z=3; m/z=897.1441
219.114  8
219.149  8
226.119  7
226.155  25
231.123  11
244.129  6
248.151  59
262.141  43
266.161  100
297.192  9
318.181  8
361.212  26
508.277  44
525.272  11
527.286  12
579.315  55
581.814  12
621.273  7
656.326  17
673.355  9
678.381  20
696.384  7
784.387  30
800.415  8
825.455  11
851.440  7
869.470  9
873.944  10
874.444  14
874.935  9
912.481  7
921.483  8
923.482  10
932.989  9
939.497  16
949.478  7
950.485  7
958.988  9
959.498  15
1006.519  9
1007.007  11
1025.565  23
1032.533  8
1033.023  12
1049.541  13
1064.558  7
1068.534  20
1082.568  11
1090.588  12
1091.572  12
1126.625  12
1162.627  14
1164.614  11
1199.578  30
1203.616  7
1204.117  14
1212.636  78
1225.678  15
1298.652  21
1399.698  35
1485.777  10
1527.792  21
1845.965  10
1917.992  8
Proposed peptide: HKPKATEEQLKTVMENFVAFVDK
Confidence: secure
Competing matches: none found
Calculated mass: 2688.3945 Da
Mass error: +5.9 ppm
Species: Bos taurus
Observed mass: 2688.410 Da
Residues the ladder does not order: H1-K2, P3-E8, D22-K23
Ion assignments:
- AF internal, 219.114
- KP internal, 226.155
- y2-H2O, 244.129
- b2-H2O, 248.151
- y2, 262.141
- b2, 266.161
- PKA internal, 297.192
- FVA internal, 318.181
- y3, 361.212
- y4, 508.277
- b9(2+), 525.272
- PKATE internal, 527.286
- y5, 579.315
- b10(2+), 581.814
- PKATEE internal, 656.326
- y6, 678.381
- b12(2+), 696.384
- y7, 825.455
- b8, 921.483
- b16(2+), 932.989
- y8, 939.497
- b17(2+), 1006.519
- b9, 1049.541
- y9, 1068.534
- b19-H2O(2+), 1082.568
- b19(2+), 1091.572
- b10, 1162.627
- y10, 1199.578
- y21-H2O(2+), 1203.616
- y21-NH3(2+), 1204.117
- y21(2+), 1212.636
- y11, 1298.652
- y12, 1399.698
- y13, 1527.792

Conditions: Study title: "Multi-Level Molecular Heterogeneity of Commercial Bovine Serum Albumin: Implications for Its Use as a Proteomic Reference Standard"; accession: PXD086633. The sample under study is from Bos taurus. Experimental condition: material: commercial serum albumin preparation; commercial source: VWR; extract: reduced, carbamidomethylated, trypsin digest. Digest: trypsin. Which instrument and fragmentation? Q Exactive and HCD.